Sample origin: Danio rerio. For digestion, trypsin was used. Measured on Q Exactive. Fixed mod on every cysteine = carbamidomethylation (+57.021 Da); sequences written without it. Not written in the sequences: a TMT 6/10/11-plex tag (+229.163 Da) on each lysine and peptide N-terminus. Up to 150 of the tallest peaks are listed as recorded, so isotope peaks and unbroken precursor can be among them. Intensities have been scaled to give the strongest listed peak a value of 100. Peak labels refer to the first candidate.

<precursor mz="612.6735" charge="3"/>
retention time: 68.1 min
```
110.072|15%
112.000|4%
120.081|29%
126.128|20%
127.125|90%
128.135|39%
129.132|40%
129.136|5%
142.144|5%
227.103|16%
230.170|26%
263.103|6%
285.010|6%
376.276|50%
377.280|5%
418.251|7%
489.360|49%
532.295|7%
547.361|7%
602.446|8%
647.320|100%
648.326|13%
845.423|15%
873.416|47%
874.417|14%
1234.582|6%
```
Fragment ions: {"120.081": "imm F", "126.128": "reporter ion", "127.125": "reporter ion", "128.135": "reporter ion", "129.132": "reporter ion", "129.136": "reporter ion", "227.103": "internal PE", "230.170": "intact tag", "263.103": "internal FD", "376.276": "y1", "377.280": "y1 13C", "418.251": "b2", "489.360": "y2", "532.295": "b3", "602.446": "y3", "647.320": "b4", "648.326": "b4 13C", "845.423": "a6", "873.416": "b6", "874.417": "b6 13C", "1234.582": "b9"}
Best candidate: STNDPEVFDIIK
Estimated probability: 0.99
PTMs: only the fixed ones
Formula: C77[13C]8H136N16[15N]2O26
Precursor error: -5.2 ppm
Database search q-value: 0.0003
Protein's organism: Danio rerio
Neutral mass: 1834.999 Da
Order taken from the database: S1-T2, P5-E6, V7-D9